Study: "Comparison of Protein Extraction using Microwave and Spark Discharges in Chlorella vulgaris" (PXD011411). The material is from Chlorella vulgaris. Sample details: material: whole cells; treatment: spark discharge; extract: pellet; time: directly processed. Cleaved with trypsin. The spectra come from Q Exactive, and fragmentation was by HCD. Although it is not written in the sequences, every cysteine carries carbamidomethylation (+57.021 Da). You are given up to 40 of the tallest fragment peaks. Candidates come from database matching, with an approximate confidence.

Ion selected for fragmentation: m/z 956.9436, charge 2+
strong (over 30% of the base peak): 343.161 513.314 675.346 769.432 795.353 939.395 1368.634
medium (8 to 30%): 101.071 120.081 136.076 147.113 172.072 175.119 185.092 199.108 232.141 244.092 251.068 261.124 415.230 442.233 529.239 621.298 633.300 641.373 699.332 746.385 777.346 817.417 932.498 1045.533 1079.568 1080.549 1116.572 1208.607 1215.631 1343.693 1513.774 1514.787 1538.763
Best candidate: DSATGLCEFYGAQPLAGR (99%)
Explained intensity: 29% | Cleavage: one end was not made by the enzyme | Order taken from the database: D1-L6, G11-A12, P14-A16
Peak labels: [(101.07, "Imm-Q"), (120.08, "Imm-F"), (136.08, "Imm-Y"), (175.12, "y(1)"), (232.14, "y(2)"), (513.31, "y(5)"), (641.37, "y(6)"), (769.43, "y(8)"), (932.50, "y(9)"), (1079.57, "y(10)"), (1208.61, "y(11)"), (1368.63, "y(12)")]